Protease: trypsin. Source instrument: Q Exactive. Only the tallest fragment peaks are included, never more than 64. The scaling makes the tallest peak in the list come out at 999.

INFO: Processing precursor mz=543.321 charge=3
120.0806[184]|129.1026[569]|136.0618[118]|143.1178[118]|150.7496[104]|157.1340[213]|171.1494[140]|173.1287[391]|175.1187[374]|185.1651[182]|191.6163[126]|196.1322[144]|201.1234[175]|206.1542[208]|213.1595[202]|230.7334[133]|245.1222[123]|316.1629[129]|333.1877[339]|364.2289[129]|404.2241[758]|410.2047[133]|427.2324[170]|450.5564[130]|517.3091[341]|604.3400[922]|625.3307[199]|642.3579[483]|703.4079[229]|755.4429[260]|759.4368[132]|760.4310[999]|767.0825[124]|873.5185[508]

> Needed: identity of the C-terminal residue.
Arginine, written R.

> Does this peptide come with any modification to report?
None to report.

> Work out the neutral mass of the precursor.
That works out to 1626.941 Da: (m/z − 1.00728) × 3.

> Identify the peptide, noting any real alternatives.
1. SKLGANAILGVSLAASR [98%]

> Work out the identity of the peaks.
y1 at 175.1187; y3 at 333.1877; y4 at 404.2241; y5 at 517.3091; y6 at 604.3400; y7 at 703.4079; y8 at 760.4310; y9 at 873.5185; b7 at 642.3579; b8 at 755.4429; y2-NH3 at 245.1222; y3-NH3 at 316.1629; b7-NH3 at 625.3307; internal-SL-CO at 173.1287; internal-SL at 201.1234